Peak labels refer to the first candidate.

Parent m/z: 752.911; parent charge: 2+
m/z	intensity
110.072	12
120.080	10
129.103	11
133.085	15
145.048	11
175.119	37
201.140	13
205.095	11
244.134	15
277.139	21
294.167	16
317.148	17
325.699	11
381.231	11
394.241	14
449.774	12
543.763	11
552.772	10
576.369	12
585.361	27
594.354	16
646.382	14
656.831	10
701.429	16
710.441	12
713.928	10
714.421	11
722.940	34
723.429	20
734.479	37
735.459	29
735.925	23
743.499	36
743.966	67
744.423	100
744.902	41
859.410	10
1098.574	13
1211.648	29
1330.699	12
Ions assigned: imm. H 110.072 | y1 175.119 | b2-NH3 277.139 | b2 294.167 | b9-H2O++ 543.763 | b9++ 552.772 | y6 646.382 | y9 1098.574 | y10 1211.648 | b11 1330.699
Peptide matches:
#1 HRIHWESASLLR, 0.90
Modified residues: none | Molecular formula: C67H105N23O17 | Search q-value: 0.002 | Protein match: Complement C3 (C3, P01024) | Location: 1309-1320 | Taxon: Homo sapiens | Observed mass: 1503.807 Da

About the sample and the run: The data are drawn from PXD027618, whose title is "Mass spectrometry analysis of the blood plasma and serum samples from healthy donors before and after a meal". Taxon: Homo sapiens. Experimental condition: material: blood serum; clinical group: healthy; extract: endogenous peptides (below 10 kDa ultrafiltrate, C18 desalted). Which protease was used? None; the peptides were measured undigested. Instrument for these spectra: Q Exactive HF.